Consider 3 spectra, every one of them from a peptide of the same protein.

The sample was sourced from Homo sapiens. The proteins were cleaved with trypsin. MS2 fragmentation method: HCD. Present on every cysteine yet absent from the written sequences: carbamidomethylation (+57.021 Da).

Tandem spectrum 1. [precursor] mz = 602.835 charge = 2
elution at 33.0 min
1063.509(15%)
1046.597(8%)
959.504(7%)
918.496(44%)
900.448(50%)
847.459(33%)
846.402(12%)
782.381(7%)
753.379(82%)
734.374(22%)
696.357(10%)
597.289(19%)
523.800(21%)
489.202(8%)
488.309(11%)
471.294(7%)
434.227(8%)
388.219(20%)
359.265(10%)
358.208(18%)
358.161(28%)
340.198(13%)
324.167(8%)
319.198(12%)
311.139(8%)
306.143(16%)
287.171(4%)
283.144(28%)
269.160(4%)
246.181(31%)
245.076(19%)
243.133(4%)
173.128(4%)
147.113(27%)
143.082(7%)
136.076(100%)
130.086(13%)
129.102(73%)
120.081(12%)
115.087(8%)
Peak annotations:
147.113: y1
246.181: y2
359.265: y3
488.309: y4
734.374: y6
847.459: y7
918.496: y8
1046.597: y9
523.800: y9++
287.171: b3
358.208: b4
471.294: b5
846.402: b8
129.102: y1-H2O
130.086: y1-NH3
269.160: b3-H2O
340.198: b4-H2O
358.161: int(DEI)
489.202: int(LMDE)
Proposed peptide: GTKALMDEIVK
Conf.: 0.99

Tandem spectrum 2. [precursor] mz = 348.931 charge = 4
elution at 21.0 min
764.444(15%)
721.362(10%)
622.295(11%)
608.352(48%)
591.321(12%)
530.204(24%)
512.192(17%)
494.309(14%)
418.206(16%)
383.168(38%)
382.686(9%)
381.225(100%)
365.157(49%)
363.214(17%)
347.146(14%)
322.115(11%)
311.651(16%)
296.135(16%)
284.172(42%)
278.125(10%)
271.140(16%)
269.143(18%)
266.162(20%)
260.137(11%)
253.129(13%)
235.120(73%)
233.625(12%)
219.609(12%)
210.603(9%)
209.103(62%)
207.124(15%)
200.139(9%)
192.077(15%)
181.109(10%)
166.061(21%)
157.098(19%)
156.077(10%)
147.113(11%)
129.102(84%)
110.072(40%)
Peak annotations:
147.113: y1
284.172: y2
381.225: y3
494.309: y4
608.352: y5
764.444: y7
209.103: b2
296.135: b3
383.168: b4
530.204: b5
129.102: y1-H2O
266.162: y2-H2O
363.214: y3-H2O
591.321: y5-NH3
278.125: b3-H2O
365.157: b4-H2O
512.192: b5-H2O
622.295: b7-CH4SO
721.362: b8-CH4SO
181.109: a2
157.098: int(VG)
207.124: int(PH-CO)
235.120: int(PH)
271.140: int(GVN)
110.072: immonium H
Proposed peptide: AHSSM[+15.9949]VGVNLPHK
Conf.: 0.99

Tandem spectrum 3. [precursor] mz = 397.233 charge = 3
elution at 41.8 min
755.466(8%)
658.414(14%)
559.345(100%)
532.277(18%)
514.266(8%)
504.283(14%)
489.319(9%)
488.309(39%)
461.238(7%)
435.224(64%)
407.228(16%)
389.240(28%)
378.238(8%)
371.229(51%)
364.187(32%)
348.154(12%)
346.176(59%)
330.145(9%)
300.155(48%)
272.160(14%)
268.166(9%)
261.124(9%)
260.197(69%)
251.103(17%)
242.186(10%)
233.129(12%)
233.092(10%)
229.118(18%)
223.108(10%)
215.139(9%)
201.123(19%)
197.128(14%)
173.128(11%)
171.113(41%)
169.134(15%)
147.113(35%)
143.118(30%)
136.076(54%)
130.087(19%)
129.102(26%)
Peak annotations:
147.113: y1
260.197: y2
389.240: y3
488.309: y4
559.345: y5
658.414: y6
755.466: y7
378.238: y7++
251.103: b2
364.187: b3
435.224: b4
532.277: b5
129.102: y1-H2O
130.087: y1-NH3
242.186: y2-H2O
371.229: y3-H2O
233.092: b2-H2O
346.176: b3-H2O
514.266: b5-H2O
223.108: a2
407.228: a4
504.283: a5
143.118: int(VA-CO)
169.134: int(PV-CO)
171.113: int(VA)
173.128: int(SL-CO)
197.128: int(PV)
201.123: int(SL)
229.118: int(VE)
268.166: int(APV)
272.160: int(SLA)
300.155: int(AVE)
136.076: immonium Y
Proposed peptide: YSLAPVAVELK
Conf.: 0.99

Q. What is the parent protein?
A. Phosphoglycerate kinase 2 (PGK2, P07205).

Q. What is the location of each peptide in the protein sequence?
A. YSLAPVAVELK (76-86), AHSSMVGVNLPHK (172-184), GTKALMDEIVK (351-361).

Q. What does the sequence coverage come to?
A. 8% coverage, from 35 of 417 residues.